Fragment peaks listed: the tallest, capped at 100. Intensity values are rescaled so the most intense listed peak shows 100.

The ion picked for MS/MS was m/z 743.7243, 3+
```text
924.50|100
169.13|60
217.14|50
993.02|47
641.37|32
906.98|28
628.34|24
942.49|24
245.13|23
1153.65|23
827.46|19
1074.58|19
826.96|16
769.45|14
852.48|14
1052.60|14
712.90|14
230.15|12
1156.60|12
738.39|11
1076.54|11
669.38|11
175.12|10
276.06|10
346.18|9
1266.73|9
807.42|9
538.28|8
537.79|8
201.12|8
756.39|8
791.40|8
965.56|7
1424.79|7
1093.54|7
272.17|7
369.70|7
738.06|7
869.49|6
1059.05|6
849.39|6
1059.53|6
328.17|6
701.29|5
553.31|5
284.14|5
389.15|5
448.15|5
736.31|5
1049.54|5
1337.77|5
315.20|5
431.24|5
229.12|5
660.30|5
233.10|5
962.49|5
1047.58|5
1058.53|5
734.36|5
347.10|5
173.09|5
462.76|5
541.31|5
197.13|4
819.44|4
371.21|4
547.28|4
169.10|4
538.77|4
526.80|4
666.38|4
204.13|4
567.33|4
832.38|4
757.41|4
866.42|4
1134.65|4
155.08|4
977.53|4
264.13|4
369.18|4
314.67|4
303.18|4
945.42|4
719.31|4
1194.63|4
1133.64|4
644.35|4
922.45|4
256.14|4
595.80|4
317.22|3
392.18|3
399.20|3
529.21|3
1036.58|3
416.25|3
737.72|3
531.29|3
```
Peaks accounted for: 175.12 = y1 +R | 303.18 = y2 +Q | 431.24 = y3 +Q | 641.37 = y5 +PI | 827.46 = y6 +W | 924.50 = y7 +P | 462.76 = y7^2 | 1052.60 = y8 +K | 526.80 = y8^2 | 1153.65 = y9 +T | 1266.73 = y10 +I | 1337.77 = y11 +A | 1424.79 = y12 +S | 712.90 = y12^2 | 769.45 = y13^2 +L | 826.96 = y14^2 +D | 906.98 = y15^2 +C(cam) | 942.49 = y16^2 +A | 993.02 = y17^2 +T | 1058.53 = y18^2 +M | 245.13 = b2 +LM | 346.18 = b3 +T | 1049.54 = y18-H2O^2 | 328.17 = b3-H2O | 399.20 = b4-H2O | 945.42 = b9-H2O | 217.14 = a2 | 737.72 = parent-H2O^3 | 155.08 = int(TA-H2O) | 173.09 = int(TA) | 201.12 = int(LS) | 229.12 = int(DL) | 230.15 = int(TK) | 233.10 = int(MT) | 256.14 = int(PW-CO) | 276.06 = int(C(cam)D) | 284.14 = int(PW) | 347.10 = int(AC(cam)D) | 389.15 = int(C(cam)DL) | 448.15 = int(TAC(cam)D) | 738.06 = parent-H2O^3+i | 738.39 = parent-H2O^3+2i
Peptide call: LMTAC(cam)DLSAITKPWPIQQR, almost certain, 99%
Chemical formula: C98H161N27O28S2
Error: +2.9 ppm
Explained intensity: 59%
From protein: cGMP-specific 3',5'-cyclic phosphodiesterase (PDE5A, O76074)
Residues: 759-777
Organism: Homo sapiens

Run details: Sample: Homo sapiens. Recorded for this sample: material: peripheral blood mononuclear cell nuclear extract; treatment: none (nuclear proteome); extract: nuclear extract, FASP digest; method: label-free, SAX fractionation; fraction: SAX pH 8. The technique used to fragment the peptides was HCD.